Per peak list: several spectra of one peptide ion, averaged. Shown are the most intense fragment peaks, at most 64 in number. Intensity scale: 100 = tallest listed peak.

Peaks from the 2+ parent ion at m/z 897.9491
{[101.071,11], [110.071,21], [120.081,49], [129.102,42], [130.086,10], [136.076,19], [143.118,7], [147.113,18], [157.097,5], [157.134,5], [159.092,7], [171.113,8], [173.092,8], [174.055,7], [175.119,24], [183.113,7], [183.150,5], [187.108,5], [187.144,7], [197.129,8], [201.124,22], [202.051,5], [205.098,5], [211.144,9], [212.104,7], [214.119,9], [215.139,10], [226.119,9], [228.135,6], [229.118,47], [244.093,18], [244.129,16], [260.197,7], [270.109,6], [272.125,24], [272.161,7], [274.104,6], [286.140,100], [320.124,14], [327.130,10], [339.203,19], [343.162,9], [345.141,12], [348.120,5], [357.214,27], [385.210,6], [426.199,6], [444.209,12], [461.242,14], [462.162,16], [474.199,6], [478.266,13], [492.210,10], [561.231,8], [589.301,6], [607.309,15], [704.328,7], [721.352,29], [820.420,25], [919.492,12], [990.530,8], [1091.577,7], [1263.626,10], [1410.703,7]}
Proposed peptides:
- IDGVFGDTAVVNEWL[+31.9898]K, 99%
Mods: dioxidation on L15
Monoisotopic mass: 1793.8836 Da
Explained intensity: 68%
Protein's organism: Escherichia coli
Ions assigned: 147.113 -> y_1 +K | 478.266 -> y_3 +WL[+31.9898] | 607.309 -> y_4 +E | 721.352 -> y_5 +N | 820.420 -> y_6 +V | 919.492 -> y_7 +V | 990.530 -> y_8 +A | 1091.577 -> y_9 +T | 1263.626 -> y_11 +GD | 1410.703 -> y_12 +F | 229.118 -> b_2 +ID | 286.140 -> b_3 +G | 385.210 -> b_4 +V | 589.301 -> b_6 +FG | 704.328 -> b_7 +D | 129.102 -> y_1-H2O | 130.086 -> y_1-NH3 | 461.242 -> y_3-NH3 | 201.124 -> a_2 | 357.214 -> a_4 | 143.118 -> int. AV-CO | 157.097 -> int. GV | 171.113 -> int. AV | 173.092 -> int. TA | 205.098 -> int. FG | 214.119 -> int. VN | 244.093 -> int. NE | 272.125 -> int. DGV | 272.161 -> int. TAV | 274.104 -> int. GDT | 320.124 -> int. FGD | 343.162 -> int. VNE | 345.141 -> int. GDTA | 120.081 -> immonium F | 159.092 -> immonium W

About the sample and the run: Sample from Escherichia coli. Fragmentation by HCD.